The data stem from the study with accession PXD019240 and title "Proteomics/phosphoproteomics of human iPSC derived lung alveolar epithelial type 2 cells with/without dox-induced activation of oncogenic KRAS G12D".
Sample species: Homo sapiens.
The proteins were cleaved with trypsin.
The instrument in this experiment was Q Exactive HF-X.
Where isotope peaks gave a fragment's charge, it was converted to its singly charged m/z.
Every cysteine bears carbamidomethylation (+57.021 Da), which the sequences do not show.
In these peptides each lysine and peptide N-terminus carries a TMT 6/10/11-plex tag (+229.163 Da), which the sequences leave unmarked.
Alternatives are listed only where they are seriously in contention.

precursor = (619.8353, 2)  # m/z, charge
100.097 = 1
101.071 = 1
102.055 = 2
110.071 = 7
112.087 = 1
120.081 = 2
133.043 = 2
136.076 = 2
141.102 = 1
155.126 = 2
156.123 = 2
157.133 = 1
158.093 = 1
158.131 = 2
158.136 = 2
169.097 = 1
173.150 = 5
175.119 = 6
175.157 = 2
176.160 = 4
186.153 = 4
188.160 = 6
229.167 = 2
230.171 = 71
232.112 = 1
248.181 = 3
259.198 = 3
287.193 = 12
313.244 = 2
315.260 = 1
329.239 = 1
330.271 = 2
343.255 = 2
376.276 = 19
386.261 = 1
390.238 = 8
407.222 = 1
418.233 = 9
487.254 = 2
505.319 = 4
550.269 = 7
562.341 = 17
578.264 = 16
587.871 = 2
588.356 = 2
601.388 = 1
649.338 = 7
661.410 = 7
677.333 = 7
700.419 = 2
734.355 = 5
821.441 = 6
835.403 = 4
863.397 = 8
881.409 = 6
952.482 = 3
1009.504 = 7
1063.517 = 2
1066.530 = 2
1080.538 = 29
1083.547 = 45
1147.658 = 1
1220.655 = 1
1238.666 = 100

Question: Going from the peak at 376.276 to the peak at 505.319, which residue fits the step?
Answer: The gap comes to 129.043. The residue that fits is glutamate (E), residue mass 129.043.

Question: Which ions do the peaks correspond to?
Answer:
y1: 376.276
y2: 505.319
y3: 562.341
y4: 661.410
y5: 821.441
y6: 952.482
b1: 287.193
b2: 418.233
b3: 578.264
b4: 677.333
b5: 734.355
b6: 863.397
a1: 259.198
a2: 390.238
a3: 550.269
a4: 649.338
a6: 835.403
precursor: 1238.666
imm E: 102.055
imm C(cam): 133.043
intact tag: 230.171

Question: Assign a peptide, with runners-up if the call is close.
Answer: GMCVGEK - confident

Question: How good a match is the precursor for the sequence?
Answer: Theoretical m/z = 619.8355, thus error = -0.3 ppm.